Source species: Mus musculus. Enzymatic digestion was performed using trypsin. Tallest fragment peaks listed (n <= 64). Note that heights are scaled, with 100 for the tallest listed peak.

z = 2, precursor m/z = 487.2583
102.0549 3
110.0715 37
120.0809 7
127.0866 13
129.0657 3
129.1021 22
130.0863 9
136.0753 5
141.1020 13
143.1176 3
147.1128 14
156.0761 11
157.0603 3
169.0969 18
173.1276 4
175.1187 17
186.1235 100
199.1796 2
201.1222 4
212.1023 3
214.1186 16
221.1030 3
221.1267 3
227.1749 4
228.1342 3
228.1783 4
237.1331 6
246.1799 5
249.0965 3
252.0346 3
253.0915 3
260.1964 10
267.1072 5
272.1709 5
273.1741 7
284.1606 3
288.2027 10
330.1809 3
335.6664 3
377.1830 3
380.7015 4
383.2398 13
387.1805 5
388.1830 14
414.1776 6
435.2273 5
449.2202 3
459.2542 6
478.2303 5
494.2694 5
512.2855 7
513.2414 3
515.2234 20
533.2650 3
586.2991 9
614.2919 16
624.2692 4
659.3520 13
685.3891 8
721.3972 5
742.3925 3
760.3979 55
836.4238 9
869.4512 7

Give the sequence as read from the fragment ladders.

Precursor m/z 487.2583, charge 2+, neutral mass 972.502 Da.

The y series is read from the C-terminus and starts from water plus a proton (19.018):
y1 147.1128: +128.0950 = K
y2 246.1799: +99.0671 = V
y3 383.2398: +137.0599 = H
y4 512.2855: +129.0457 = E
y5 659.3520: +147.0665 = F
y6 760.3979: +101.0459 = T
Remainder from the last y ion to MH+: 213.11 = a mass that would fit G + R, or N + V

So far the sequence reads {213.11}TFEHVK, with masses in place of the unread parts.

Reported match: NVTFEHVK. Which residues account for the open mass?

NV weighs 213.111, for the gap of 213.11.
Whole peptide: calculated 972.503 Da, measured 972.502.

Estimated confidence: near certain, 99%
Ion assignments:
102.0549,imm E
110.0715,imm H
120.0809,imm F
129.1021,y1-H2O
130.0863,y1-NH3
147.1128,y1
173.1276,int VT-CO
186.1235,a2
201.1222,int VT
214.1186,b2
237.1331,int HV
246.1799,y2
249.0965,int EH-H2O
267.1072,int EH
330.1809,y5^2
380.7015,y6^2
383.2398,y3
414.1776,int FEH
494.2694,y4-H2O
512.2855,y4
515.2234,int TFEH
659.3520,y5
742.3925,y6-H2O
760.3979,y6